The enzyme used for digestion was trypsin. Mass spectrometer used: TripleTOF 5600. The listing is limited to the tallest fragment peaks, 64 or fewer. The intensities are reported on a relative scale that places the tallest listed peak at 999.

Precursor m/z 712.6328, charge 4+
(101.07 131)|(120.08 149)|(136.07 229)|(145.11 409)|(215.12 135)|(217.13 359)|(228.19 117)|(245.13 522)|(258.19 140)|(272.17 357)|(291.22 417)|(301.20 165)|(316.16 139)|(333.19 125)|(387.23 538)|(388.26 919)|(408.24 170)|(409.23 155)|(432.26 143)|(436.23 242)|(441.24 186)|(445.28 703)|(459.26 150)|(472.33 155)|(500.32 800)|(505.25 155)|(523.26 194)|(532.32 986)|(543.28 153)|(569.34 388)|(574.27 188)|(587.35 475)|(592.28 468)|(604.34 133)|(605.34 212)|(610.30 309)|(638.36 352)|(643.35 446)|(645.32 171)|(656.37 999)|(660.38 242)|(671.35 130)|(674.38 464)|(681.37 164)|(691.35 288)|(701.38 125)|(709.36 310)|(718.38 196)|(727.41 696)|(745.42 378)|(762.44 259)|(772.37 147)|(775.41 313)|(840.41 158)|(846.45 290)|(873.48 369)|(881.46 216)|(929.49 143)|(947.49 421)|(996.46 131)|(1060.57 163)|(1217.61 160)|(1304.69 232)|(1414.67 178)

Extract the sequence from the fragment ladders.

The precursor is at m/z 712.6328, its charge is 4+, and its neutral mass is 2846.502 Da.

For the y series, read from the C-terminus and start from water plus a proton (19.018):
y1 291.22: +272.20 = K(+144.10)
y2 388.26: +97.04 = P
y3 445.28: +57.02 = G
y4 532.32: +87.04 = S
y5 660.38: +128.06 = Q
y6 775.41: +115.03 = D
y7 846.45: +71.04 = A
y8 947.49: +101.04 = T
y9 1060.57: +113.08 = L/I
y11 1304.69: +244.12 = a mass that would fit F + P, or L/I + M
MH+ minus the last y ion: 1542.82 = an unassigned stretch

Beginning at a proton (1.007), read the b ions from the N-terminus:
b1 258.19: +257.18 = L/I with the terminal +144.10
b2 387.23: +129.04 = E
b3 500.32: +113.09 = L/I
b4 587.35: +87.03 = S
b5 674.38: +87.03 = S
b6 745.42: +71.04 = A
b7 873.48: +128.06 = Q
b 1217.61: +344.13 = an unassigned stretch

The complement of y 1304.69 lies 326.22 from b 1217.61: an unassigned stretch

Reading, N- to C-terminus: (+144.10)-LELSSAQ<gap 344.13><gap 326.22><gap 244.12>LTADQSGPK(+144.10) (unresolved stretches are given as masses). Each L may be isoleucine.

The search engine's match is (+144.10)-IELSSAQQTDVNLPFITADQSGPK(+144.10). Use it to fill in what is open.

The gap of 344.13 is QTD, calculated 344.133.
The gap of 326.22 is VNL, calculated 326.195.
The gap of 244.12 is PF, calculated 244.121.
Calculated mass 2846.491 Da; observed 2846.502 Da.

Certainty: high, 99%
Assignments: b5-H2O (656.37), y4 (532.32), y2 (388.26), b3 (500.32), y3 (445.28), b6-H2O (727.41), b2 (387.23), internal-PF (245.13), b4 (587.35), b5 (674.38), y5-NH3 (643.35), y8 (947.49), y1 (291.22), b4-H2O (569.34), b6 (745.42), b7 (873.48), internal-PF-CO (217.13), y6 (775.41), y7 (846.45), y5 (660.38), y11 (1304.69), internal-PFITAD (645.32), y9 (1060.57), b10 (1217.61), a3 (472.33), internal-PFIT (459.26), imm(F) (120.08), y8-H2O (929.49), b1 (258.19), imm(Q) (101.07)